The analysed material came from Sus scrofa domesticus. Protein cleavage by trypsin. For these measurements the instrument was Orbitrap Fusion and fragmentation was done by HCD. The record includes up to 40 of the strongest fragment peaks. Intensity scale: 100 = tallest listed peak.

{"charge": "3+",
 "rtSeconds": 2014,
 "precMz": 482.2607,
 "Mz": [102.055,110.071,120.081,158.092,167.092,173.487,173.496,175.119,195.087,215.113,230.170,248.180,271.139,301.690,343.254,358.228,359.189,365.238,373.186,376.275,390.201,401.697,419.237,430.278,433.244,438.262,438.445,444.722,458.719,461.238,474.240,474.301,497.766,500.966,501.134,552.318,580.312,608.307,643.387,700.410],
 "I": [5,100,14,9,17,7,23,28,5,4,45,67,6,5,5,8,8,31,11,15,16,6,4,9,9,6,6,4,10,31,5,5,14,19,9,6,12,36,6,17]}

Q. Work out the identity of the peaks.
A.
m/z 110.071: Imm-H
m/z 120.081: Imm-F
m/z 158.092: y1-NH3
m/z 167.092: int(HG-CO)
m/z 175.119: y1
m/z 195.087: int(HG)
m/z 215.113: y2-NH3
m/z 230.170: intact tag
m/z 271.139: int(GNV)
m/z 373.186: b4^2
m/z 390.201: b1
m/z 401.697: b5^2
m/z 419.237: y8^2
m/z 430.278: y4
m/z 433.244: a2
m/z 458.719: b6^2
m/z 461.238: b2
m/z 580.312: a3
m/z 608.307: b3
m/z 643.387: y6
m/z 700.410: y7

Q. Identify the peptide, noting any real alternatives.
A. (tmt)-C(cam)AFHGNVVVGR
Reliability: very strong
Could also be: none found